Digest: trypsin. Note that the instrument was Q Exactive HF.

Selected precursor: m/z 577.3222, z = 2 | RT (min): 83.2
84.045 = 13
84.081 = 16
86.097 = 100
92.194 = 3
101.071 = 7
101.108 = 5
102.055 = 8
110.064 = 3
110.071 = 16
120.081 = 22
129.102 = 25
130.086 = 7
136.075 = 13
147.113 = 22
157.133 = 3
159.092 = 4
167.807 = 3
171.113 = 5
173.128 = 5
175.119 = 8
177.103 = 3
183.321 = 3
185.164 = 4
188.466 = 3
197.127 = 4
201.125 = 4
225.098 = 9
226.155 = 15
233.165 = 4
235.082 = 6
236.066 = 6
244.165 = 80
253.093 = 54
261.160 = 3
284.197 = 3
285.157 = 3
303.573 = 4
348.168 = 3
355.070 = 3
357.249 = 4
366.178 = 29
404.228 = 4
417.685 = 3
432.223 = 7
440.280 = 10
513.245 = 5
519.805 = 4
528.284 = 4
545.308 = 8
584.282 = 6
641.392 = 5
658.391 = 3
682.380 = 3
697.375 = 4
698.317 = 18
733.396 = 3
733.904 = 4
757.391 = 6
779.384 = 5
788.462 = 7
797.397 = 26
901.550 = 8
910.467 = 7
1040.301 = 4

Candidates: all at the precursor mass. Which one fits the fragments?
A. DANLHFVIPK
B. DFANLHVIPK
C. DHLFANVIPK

Choice C, DHLFANVIPK.

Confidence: 99%
Matched peaks: 84.081 [immonium K-NH3] | 86.097 [immonium L/I] | 101.108 [immonium K] | 110.071 [immonium H] | 120.081 [immonium F] | 129.102 [y1-H2O] | 130.086 [y1-NH3] | 147.113 [y1] | 225.098 [a2] | 226.155 [y2-H2O] | 233.165 [int LF-CO] | 235.082 [b2-H2O] | 244.165 [y2] | 253.093 [b2] | 261.160 [int LF] | 285.157 [int ANV] | 348.168 [b3-H2O] | 357.249 [y3] | 366.178 [b3] | 432.223 [int FANV] | 513.245 [b4] | 519.805 [y9++] | 584.282 [b5] | 641.392 [y6] | 698.317 [b6] | 779.384 [b7-H2O] | 788.462 [y7] | 797.397 [b7] | 901.550 [y8] | 910.467 [b8]